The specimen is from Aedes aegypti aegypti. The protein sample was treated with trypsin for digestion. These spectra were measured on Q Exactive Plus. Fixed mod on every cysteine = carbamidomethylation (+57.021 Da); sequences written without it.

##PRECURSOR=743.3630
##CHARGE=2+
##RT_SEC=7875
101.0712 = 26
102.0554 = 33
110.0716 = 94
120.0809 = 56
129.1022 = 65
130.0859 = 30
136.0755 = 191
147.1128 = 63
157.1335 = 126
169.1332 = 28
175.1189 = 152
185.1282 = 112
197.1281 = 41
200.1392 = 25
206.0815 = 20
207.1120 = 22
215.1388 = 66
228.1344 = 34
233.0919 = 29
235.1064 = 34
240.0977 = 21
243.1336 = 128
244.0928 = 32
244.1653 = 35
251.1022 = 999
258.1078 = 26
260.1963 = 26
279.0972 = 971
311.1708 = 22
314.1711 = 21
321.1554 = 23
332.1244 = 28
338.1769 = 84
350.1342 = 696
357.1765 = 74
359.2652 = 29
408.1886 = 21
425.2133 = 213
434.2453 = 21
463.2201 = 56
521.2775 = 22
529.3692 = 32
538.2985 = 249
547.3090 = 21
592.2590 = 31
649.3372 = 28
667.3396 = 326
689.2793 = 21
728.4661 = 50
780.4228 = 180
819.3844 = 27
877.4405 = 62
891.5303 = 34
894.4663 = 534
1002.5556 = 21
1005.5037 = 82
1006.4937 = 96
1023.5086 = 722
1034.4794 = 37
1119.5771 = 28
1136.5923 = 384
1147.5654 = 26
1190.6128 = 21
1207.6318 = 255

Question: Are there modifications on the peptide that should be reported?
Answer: No modification to report.

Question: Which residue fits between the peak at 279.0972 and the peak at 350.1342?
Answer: For a gap of 71.0370, the match is alanine (A), with residue mass 71.0371.

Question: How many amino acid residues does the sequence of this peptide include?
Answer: Its length is 12 residues.

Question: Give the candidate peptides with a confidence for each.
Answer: DYALENLELSYR
Reliability: almost certain, 99%

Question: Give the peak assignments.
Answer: 102.0554 -> Imm-E | 136.0755 -> Imm-Y | 157.1335 -> AL-28 internal | 175.1189 -> y1 | 185.1282 -> AL internal | 200.1392 -> NL-28 internal | 207.1120 -> YA-28 internal | 215.1388 -> LE-28 internal | 228.1344 -> NL internal | 235.1064 -> YA internal | 243.1336 -> LE internal | 244.0928 -> EN internal | 251.1022 -> a2 | 279.0972 -> b2 | 314.1711 -> ALE internal | 321.1554 -> y2-17 | 332.1244 -> b3-18 | 350.1342 -> b3 | 357.1765 -> LEN internal | 408.1886 -> y3-17 | 425.2133 -> y3 | 463.2201 -> b4 | 538.2985 -> y4 | 592.2590 -> b5 | 667.3396 -> y5 | 689.2793 -> b6-17 | 780.4228 -> y6 | 819.3844 -> b7 | 877.4405 -> y7-17 | 894.4663 -> y7 | 1005.5037 -> y8-18 | 1023.5086 -> y8 | 1136.5923 -> y9 | 1190.6128 -> y10-17 | 1207.6318 -> y10

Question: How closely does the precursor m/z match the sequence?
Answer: Using the theoretical m/z of 743.3646, one obtains an error of -2.2 ppm.